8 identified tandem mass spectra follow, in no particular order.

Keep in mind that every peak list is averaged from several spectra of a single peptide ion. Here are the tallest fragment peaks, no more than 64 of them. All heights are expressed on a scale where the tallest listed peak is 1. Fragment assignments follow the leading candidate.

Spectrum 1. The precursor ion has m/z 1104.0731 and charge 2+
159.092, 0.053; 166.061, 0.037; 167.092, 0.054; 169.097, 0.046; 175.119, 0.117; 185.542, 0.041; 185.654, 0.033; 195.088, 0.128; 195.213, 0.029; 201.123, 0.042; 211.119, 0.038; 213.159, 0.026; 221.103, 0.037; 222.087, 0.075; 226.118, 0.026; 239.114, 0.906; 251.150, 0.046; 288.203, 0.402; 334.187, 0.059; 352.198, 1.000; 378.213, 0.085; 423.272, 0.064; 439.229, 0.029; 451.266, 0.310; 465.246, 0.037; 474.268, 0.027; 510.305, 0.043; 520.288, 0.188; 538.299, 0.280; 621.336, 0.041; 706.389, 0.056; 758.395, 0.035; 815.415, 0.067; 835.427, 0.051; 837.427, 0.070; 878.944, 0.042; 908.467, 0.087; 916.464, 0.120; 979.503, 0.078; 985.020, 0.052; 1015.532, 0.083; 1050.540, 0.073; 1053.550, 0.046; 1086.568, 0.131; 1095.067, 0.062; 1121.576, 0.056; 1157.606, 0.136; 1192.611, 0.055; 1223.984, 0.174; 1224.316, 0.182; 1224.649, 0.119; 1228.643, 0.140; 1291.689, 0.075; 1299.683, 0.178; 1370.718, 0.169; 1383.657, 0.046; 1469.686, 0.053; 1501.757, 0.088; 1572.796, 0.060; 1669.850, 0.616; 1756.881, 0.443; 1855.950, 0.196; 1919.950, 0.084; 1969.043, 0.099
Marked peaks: 175.119 y1, 288.203 y2, 474.268 y4, 621.336 y5, 758.395 y6, 815.415 y7, 916.464 y8, 1015.532 y9, 1086.568 y10, 1157.606 y11, 1228.643 y12, 1299.683 y13, 1370.718 y14, 1501.757 y15, 1572.796 y16, 1669.850 y17, 835.427 y17^2, 1756.881 y18, 878.944 y18^2, 1855.950 y19, 1969.043 y20, 985.020 y20^2, 1053.550 y21^2, 239.114 b2, 352.198 b3, 451.266 b4, 538.299 b5, 706.389 b7, 837.427 b8, 908.467 b9, 979.503 b10, 1050.540 b11, 1121.576 b12, 1192.611 b13, 1291.689 b14, 1919.950 b20, 221.103 b2-H2O, 334.187 b3-H2O, 520.288 b5-H2O, 211.119 a2, 423.272 a4, 510.305 a5, 1095.067 precursor-H2O^2, 167.092 int GH-CO, 169.097 int PA, 195.088 int GH, 201.123 int VT, 213.159 int LV, 251.150 int HL
Candidate: THLVSPAMAAAAAVTGHFADIR (confidence 99%)
Mods: none; Monoisotopic mass: 2206.1317 Da; Protein: 3-isopropylmalate dehydratase large subunit (leuC, P0A6A6)

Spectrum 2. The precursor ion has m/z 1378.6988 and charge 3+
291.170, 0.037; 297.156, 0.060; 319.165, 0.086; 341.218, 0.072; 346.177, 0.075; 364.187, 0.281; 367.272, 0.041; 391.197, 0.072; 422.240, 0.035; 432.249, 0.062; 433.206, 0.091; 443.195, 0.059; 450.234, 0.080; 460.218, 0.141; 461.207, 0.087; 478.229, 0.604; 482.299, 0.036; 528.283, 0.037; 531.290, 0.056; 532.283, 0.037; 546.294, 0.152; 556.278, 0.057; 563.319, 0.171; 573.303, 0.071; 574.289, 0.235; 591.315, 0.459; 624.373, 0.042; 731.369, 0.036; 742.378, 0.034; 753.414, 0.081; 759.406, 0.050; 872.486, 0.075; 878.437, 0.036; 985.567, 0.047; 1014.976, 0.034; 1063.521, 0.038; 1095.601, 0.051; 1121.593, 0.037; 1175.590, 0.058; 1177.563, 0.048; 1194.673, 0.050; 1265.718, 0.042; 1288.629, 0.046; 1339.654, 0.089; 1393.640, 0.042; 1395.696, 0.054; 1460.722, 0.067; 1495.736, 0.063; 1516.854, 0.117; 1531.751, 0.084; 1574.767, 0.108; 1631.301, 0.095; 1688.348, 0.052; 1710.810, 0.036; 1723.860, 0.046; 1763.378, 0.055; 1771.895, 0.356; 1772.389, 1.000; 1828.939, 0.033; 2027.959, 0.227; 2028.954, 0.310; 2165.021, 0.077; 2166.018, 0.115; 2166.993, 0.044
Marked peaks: 531.290 y4, 731.369 y6, 878.437 y7, 1063.521 y9, 2028.954 y18, 1014.976 y18^2, 2166.018 y19, 1339.654 y25^2, 1460.722 y27^2, 1531.751 y29^2, 1688.348 y32^2, 1723.860 y33^2, 1772.389 y34^2, 1828.939 y35^2, 364.187 b3, 478.229 b4, 591.315 b5, 759.406 b7, 872.486 b8, 985.567 b9, 1763.378 y34-H2O^2, 346.177 b3-H2O, 460.218 b4-H2O, 461.207 b4-NH3, 573.303 b5-H2O, 574.289 b5-NH3, 742.378 b7-NH3, 450.234 a4, 563.319 a5, 341.218 int LNI, 391.197 int YLN, 482.299 int PAIIS, 2166.993 y19 13C
Candidate: SYLNIPAIISAAEITGAVAIHPGYGFLSEN[Deamidated]ANFAEQVER (confidence 85%); alternatively SYLNIPAIISAAEITGAVAIHPGYGFLSENAN[Deamidated]FAEQVER (confidence 5%)
Same sequence; the site is what is uncertain.
Mods: deamidation on N30; Monoisotopic mass: 4133.0746 Da; Protein: Biotin carboxylase (accC, P24182)

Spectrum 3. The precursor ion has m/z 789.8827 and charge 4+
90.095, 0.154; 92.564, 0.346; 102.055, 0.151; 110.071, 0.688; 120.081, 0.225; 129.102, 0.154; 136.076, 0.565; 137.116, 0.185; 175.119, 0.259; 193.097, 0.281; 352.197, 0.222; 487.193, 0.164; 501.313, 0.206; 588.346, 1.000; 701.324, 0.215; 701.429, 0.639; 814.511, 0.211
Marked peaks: 175.119 y1, 501.313 y4, 588.346 y5, 701.429 y6, 814.511 y7, 352.197 b3, 701.324 b6, 487.193 int HSFD, 102.055 E immonium, 110.071 H immonium, 120.081 F immonium
Candidate: TLHSFDPC[Carbamidomethyl]LACSTHVLGDDGSELISVQVR (confidence 90%)
Mods: carbamidomethylation on C8; Monoisotopic mass: 3155.5016 Da; Protein: Hydrogenase-1 large chain (hyaB, P0ACD8)

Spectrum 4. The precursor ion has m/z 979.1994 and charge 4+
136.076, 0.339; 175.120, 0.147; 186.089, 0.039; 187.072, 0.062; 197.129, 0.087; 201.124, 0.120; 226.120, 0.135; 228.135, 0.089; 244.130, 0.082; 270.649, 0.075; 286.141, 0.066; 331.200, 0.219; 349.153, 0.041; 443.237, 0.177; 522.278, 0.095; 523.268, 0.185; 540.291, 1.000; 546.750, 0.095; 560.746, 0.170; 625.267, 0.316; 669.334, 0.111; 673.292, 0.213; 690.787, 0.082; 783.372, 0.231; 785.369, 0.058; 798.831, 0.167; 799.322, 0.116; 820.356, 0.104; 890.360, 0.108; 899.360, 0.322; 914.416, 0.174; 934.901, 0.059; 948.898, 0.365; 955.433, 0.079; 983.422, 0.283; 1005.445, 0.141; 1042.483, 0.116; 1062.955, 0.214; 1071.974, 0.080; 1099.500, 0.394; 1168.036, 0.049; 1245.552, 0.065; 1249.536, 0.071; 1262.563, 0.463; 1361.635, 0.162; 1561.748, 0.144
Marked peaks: 175.120 y1, 443.237 y4, 540.291 y5, 270.649 y5^2, 669.334 y6, 783.372 y7, 914.416 y8, 1042.483 y9, 1099.500 y10, 1262.563 y11, 1361.635 y12, 1561.748 y14, 673.292 b6, 820.356 b7, 983.422 b8, 560.746 b9^2, 1249.536 b10, 625.267 b10^2, 690.787 b11^2, 798.831 b13^2, 523.268 y5-NH3, 955.433 a8, 186.089 int GQ, 187.072 int EG, 201.124 int SL, 244.130 int DK, 349.153 int YGQ, 136.076 Y immonium, 799.322 b13^2 13C
Candidate: TREGNDFYHEMTDSN[Deamidated]VIDKVSLVYGQMNEPPGNR (confidence 99%)
Mods: deamidation on N15; Monoisotopic mass: 3912.7683 Da; Protein: ATP synthase subunit beta (atpD, P0ABB4)

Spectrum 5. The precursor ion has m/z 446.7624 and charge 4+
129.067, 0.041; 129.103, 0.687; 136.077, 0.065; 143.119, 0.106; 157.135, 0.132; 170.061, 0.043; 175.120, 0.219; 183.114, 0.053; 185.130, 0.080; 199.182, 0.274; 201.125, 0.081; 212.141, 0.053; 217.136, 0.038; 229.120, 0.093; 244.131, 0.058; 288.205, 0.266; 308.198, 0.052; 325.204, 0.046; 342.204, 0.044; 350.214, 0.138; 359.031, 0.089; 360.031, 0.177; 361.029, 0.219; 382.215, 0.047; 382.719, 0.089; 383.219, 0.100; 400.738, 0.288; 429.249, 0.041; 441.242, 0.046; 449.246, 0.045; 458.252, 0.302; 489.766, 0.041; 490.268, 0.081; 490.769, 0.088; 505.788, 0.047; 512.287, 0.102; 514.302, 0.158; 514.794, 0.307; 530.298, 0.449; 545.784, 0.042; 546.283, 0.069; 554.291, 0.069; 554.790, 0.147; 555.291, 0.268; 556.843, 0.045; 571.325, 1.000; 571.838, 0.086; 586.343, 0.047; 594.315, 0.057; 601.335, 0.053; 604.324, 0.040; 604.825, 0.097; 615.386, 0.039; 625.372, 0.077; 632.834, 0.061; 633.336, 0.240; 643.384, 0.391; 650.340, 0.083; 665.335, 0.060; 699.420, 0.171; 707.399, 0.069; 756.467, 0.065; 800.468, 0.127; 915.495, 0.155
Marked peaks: 175.120 y1, 288.205 y2, 514.302 y4, 571.325 y5, 699.420 y6, 350.214 y6^2, 800.468 y7, 400.738 y7^2, 915.495 y8, 458.252 y8^2, 514.794 y9^2, 530.298 b6, 643.384 b7, 756.467 b8, 449.246 y8-H2O^2, 505.788 y9-H2O^2, 512.287 b6-H2O, 625.372 b7-H2O, 615.386 a7, 157.135 int AI-CO, 185.130 int AI, 201.125 int LD-CO, 229.120 int LD, 244.131 int TAA, 342.204 int LLD
Candidate: TGKTAAILLDTKGPEIR (confidence 99%)
Mods: none; Monoisotopic mass: 1783.0203 Da; Protein: Pyruvate kinase I (pykF, P0AD61)

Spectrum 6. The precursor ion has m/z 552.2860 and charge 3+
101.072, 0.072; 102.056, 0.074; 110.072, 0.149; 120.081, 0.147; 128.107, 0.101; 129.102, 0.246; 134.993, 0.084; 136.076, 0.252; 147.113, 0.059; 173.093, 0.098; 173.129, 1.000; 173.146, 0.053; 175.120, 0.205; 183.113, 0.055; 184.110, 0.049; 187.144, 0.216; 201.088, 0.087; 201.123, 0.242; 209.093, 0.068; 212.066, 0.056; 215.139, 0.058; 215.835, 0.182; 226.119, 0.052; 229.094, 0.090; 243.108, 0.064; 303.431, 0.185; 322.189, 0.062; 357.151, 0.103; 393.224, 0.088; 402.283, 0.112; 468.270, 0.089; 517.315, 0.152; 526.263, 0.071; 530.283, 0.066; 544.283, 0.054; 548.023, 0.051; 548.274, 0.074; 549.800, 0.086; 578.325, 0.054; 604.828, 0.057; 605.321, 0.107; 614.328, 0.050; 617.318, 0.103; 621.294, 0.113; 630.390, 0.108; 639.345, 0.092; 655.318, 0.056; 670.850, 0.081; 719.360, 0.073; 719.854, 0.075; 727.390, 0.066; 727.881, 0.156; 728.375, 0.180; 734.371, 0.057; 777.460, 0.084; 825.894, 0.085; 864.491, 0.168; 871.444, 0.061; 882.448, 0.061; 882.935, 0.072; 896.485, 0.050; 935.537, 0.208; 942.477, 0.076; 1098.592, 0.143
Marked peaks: 175.120 y1, 402.283 y3, 517.315 y4, 630.390 y5, 777.460 y6, 864.491 y7, 935.537 y8, 468.270 y8^2, 215.139 b2, 187.144 a2, 101.072 Q immonium, 120.081 F immonium
Candidate: TLN[Deamidated]N[Deamidated]QFASFIDKVR (confidence 98%)
Mods: deamidation on N3 and deamidation on N4; Monoisotopic mass: 1653.8362 Da

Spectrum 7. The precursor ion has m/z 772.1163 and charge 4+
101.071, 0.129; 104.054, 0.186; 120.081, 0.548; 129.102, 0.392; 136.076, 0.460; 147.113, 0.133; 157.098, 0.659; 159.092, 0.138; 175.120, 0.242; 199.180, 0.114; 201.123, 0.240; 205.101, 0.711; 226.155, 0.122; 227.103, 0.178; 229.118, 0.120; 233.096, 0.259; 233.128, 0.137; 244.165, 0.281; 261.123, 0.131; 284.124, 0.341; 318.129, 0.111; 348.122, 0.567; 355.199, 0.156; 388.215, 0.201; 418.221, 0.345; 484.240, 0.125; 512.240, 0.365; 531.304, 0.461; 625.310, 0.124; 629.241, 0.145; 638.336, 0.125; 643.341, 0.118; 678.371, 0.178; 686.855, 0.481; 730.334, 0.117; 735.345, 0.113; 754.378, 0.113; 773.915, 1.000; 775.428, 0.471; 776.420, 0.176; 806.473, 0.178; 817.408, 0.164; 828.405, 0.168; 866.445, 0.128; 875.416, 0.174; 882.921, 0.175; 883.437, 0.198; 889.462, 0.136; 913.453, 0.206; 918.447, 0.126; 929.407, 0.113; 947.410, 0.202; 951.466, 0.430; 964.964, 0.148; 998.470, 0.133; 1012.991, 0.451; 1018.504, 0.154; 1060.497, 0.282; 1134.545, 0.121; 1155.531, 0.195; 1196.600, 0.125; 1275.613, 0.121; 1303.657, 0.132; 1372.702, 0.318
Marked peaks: 175.120 y1, 418.221 y3, 531.304 y4, 678.371 y5, 775.428 y6, 388.215 y6^2, 889.462 y7, 1018.504 y8, 638.336 y10^2, 1372.702 y11, 686.855 y11^2, 883.437 y14^2, 964.964 y15^2, 1134.545 y18^2, 913.453 y23^3, 233.096 b2, 348.122 b3, 947.410 b9, 1060.497 b10, 929.407 b9-H2O, 205.101 a2, 201.123 int DI-CO, 226.155 int PK, 229.118 int DI, 233.128 int PY-CO, 261.123 int PY, 355.199 int PKE, 484.240 int PKEE, 104.054 M immonium, 120.081 F immonium, 136.076 Y immonium, 159.092 W immonium, 776.420 y6 13C
Candidate: TMDIGGDKELPYMN[Deamidated]FPKEENPFLGWR (confidence 99%)
Mods: deamidation on N14; Monoisotopic mass: 3084.4361 Da; Protein: Phosphoenolpyruvate-protein phosphotransferase (ptsI, P08839)

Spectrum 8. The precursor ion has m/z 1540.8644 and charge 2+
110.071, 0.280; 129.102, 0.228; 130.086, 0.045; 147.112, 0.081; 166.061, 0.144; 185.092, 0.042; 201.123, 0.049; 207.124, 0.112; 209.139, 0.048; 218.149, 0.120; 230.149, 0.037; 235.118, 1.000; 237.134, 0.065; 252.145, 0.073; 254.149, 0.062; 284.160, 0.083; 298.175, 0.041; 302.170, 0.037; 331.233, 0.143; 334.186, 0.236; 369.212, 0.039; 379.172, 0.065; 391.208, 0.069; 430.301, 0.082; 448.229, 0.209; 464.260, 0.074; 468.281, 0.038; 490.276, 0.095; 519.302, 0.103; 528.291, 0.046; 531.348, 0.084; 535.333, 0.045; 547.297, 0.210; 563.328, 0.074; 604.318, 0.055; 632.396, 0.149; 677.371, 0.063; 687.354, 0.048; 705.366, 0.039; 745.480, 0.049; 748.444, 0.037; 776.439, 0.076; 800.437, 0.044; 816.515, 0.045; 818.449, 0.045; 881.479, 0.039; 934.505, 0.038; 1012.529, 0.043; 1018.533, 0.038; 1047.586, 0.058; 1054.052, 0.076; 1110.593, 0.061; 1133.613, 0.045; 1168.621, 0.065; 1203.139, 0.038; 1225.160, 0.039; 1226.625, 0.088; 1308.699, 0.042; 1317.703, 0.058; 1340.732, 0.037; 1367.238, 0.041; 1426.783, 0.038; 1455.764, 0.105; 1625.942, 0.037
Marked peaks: 147.112 y1, 218.149 y2, 331.233 y3, 430.301 y4, 531.348 y5, 632.396 y6, 745.480 y7, 816.515 y8, 1625.942 y16, 230.149 b2, 464.260 b4, 563.328 b5, 677.371 b6, 776.439 b7, 934.505 b9, 1047.586 b10, 1340.732 b13, 1455.764 b14, 1168.621 b23^2, 1225.160 b24^2, 129.102 y1-H2O, 130.086 y1-NH3, 201.123 y2-NH3, 1317.703 b26-NH3^2, 1367.238 b27-NH3^2, 535.333 a5, 748.444 a7, 284.160 int TTV-H2O, 302.170 int TTV, 334.186 int PHV, 448.229 int PHVN, 547.297 int PHVNV, 604.318 int PHVNVG, 110.071 H immonium
Candidate: TKPHVNVGTIGHVDHGKTTLTAAITTVLAK (confidence 99%)
Mods: none; Monoisotopic mass: 3079.7142 Da

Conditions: Sample from Escherichia coli. Tandem mass spectra were obtained by HCD.